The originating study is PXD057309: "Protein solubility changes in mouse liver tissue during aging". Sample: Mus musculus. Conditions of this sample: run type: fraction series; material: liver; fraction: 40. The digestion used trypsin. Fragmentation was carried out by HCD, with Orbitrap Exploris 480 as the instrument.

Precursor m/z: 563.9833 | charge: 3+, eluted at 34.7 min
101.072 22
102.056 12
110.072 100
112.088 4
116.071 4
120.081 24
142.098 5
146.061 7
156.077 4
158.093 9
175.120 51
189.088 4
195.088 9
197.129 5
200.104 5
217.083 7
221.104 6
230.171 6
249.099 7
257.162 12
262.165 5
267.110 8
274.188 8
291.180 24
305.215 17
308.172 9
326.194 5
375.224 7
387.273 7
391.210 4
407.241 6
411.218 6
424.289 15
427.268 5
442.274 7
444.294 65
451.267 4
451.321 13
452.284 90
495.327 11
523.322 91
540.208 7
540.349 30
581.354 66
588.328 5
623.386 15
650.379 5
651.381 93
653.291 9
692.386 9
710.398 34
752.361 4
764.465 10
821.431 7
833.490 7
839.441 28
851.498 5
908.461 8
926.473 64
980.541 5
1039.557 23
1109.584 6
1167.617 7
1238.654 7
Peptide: (tmtpro)-FAQLSEEHGIVR [almost certain]
Theoretical neutral mass: 1688.9171 Da
Bonds covered: 11 of 11
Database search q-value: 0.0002
Protein match: Major urinary protein 20 (Mup20, Q5FW60)
Observed mass: 1688.928 Da
Stretches of unproven order: none
Peak labels: {"101.07": "imm Q", "102.06": "imm E", "110.07": "imm H", "112.09": "imm R-NH3", "120.08": "imm F", "158.09": "y1-NH3", "175.12": "y1", "189.09": "int SE-CO", "195.09": "int HG", "200.10": "int AQ", "217.08": "int SE", "249.10": "int EH-H2O", "257.16": "y2-NH3", "267.11": "int EH", "274.19": "y2", "291.18": "y5++", "305.22": "cleaved tag", "308.17": "int HGI", "387.27": "y3", "407.24": "int HGIV", "411.22": "y7-H2O++", "424.29": "a1", "427.27": "y4-NH3", "444.29": "y4", "452.28": "b1", "495.33": "a2", "523.32": "b2", "581.35": "y5", "623.39": "a3", "651.38": "b3", "692.39": "y6-H2O", "710.40": "y6", "764.47": "b4", "821.43": "y7-H2O", "833.49": "b5-H2O", "839.44": "y7", "851.50": "b5", "908.46": "y8-H2O", "926.47": "y8", "980.54": "b6", "1039.56": "y9", "1109.58": "b7", "1167.62": "y10", "1238.65": "y11"}